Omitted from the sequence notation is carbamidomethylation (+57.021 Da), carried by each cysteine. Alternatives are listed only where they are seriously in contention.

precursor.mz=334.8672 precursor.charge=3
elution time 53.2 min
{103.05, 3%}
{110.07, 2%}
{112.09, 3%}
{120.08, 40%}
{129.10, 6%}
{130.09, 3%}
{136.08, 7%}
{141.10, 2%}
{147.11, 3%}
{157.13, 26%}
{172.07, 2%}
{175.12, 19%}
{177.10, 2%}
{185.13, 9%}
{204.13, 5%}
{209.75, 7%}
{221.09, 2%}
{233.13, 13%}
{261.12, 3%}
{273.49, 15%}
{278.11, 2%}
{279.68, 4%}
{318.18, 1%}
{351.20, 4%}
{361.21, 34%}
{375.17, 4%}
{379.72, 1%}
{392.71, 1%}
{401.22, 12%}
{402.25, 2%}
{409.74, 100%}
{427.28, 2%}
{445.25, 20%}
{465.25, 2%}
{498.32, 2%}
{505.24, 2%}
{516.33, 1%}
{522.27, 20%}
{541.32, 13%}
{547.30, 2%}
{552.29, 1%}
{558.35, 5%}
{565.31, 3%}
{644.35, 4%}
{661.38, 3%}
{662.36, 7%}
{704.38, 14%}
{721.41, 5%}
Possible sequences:
- LAPYNIRR (prob. 0.99)
Modified residues: none
Molecular formula: C45H75N15O11
Monoisotopic mass: 1001.5770 Da
Mass error: +2.7 ppm
Source protein: Zinc finger protein 185 (ZNF185, O15231)
Protein positions: 144-151
Observed mass: 1001.580 Da
Residues whose order the peaks leave open: N5-R7
Peak labels:
- R-17 immonium, 112.09
- Y immonium, 136.08
- a(2), 157.13
- y(1), 175.12
- b(2), 185.13
- internal-PY-28, 233.13
- internal-PY, 261.12
- y(6)^3+, 273.49
- internal-YN, 278.11
- y(4)^2+, 279.68
- y(5)^2+, 361.21
- internal-PYN, 375.17
- y(6)-17^2+, 401.22
- y(6)^2+, 409.74
- y(3)-17, 427.28
- y(7)^2+, 445.25
- y(4)-17, 541.32
- internal-YNIR, 547.30
- y(4), 558.35
- internal-PYNIR, 644.35
- y(5)-17, 704.38
- y(5), 721.41

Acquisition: Taxonomy: Homo sapiens. Proteins were proteolysed with trypsin. Fragmentation = HCD.